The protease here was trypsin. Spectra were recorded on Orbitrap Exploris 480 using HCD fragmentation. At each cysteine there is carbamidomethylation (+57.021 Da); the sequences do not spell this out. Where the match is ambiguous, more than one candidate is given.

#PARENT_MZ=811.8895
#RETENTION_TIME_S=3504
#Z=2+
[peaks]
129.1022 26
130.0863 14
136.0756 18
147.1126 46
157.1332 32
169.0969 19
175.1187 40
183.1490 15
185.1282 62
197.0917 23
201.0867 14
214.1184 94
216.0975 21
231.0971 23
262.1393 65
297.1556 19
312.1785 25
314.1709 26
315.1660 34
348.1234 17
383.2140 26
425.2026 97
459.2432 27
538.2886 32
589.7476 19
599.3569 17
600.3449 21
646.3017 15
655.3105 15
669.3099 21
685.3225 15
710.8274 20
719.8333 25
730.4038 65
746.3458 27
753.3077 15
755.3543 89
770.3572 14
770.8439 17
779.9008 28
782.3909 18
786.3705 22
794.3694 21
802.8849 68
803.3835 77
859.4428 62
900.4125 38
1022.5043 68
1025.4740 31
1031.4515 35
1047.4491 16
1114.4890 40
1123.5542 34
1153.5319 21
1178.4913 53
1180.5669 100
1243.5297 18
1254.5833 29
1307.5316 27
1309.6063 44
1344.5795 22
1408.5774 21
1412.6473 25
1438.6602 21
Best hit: LAEEGTYEGTLFHR (prob. 90%)
Elemental formula: C72H107N19O24
Bond coverage: 11 of 13
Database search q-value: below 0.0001
Observed mass: 1621.764 Da
Peak assignments: 175.1187 y1 | 312.1785 y2 | 459.2432 y3 | 730.4038 y6 | 859.4428 y7 | 1022.5043 y8 | 1123.5542 y9 | 1180.5669 y10 | 1309.6063 y11 | 655.3105 y11++ | 1438.6602 y12 | 719.8333 y12++ | 755.3543 y13++ | 185.1282 b2 | 314.1709 b3 | 646.3017 y11-H2O++ | 710.8274 y12-H2O++ | 425.2026 b4-H2O | 157.1332 a2 | 802.8849 parent-H2O++ | 803.3835 parent-NH3++ | 201.0867 int AE | 136.0756 immonium Y
Apparently also in the isolation window: VNTEM(ox)MNTM(ox)IYDK/2 at m/z 811.35, with 147.1126 y1 | 214.1184 b2 | 262.1393 y2 | 315.1660 b3 | 538.2886 y4 | 685.3225 y5 | 786.3705 y6 | 900.4125 y7 | 1031.4515 y8 | 1178.4913 y9 | 1307.5316 y10 | 1408.5774 y11